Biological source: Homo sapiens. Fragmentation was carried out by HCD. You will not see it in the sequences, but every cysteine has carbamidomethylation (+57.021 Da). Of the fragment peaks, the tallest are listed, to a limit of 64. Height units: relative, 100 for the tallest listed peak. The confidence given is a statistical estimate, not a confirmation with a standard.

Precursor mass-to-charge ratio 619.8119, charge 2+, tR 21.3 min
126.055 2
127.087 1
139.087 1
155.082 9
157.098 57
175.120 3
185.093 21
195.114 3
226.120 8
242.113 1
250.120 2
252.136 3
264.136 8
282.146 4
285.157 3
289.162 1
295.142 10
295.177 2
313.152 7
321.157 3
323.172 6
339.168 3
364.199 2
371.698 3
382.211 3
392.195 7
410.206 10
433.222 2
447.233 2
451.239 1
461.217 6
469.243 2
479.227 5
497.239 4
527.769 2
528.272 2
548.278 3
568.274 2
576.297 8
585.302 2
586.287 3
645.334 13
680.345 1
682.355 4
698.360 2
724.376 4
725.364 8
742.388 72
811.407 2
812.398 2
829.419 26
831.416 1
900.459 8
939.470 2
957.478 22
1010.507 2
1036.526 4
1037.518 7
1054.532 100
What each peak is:
mz,ion
127.087,internal-PG-CO
155.082,internal-PG
157.098,a2
175.120,y1
185.093,b2
195.114,internal-PP
226.120,internal-PGA
252.136,internal-PPG
264.136,b3-H2O
282.146,b3
289.162,y2
313.152,internal-PGAS
321.157,b4-H2O
323.172,y6²⁺
339.168,b4
371.698,y7²⁺
382.211,a5
392.195,b5-H2O
410.206,b5
447.233,y4
469.243,a6
479.227,b6-H2O
497.239,b6
527.769,y11²⁺
528.272,y11²⁺ 13C
548.278,y5
568.274,internal-PPTGTN
576.297,y12²⁺
645.334,y6
724.376,y7-H2O
725.364,y7-NH3
742.388,y7
811.407,y8-H2O
812.398,y8-NH3
829.419,y8
900.459,y9
939.470,y10-H2O
957.478,y10
1036.526,y11-H2O
1054.532,y11
Proposed peptides:
1) SPPGASPPTGTNR, probability 0.99
Precursor mass error: +3.3 ppm; Protein match: Serine/threonine-protein kinase PAK 6 (PAK6, Q9NQU5); Precursor neutral mass: 1237.609 Da; Residues the ladder does not order: G10-T11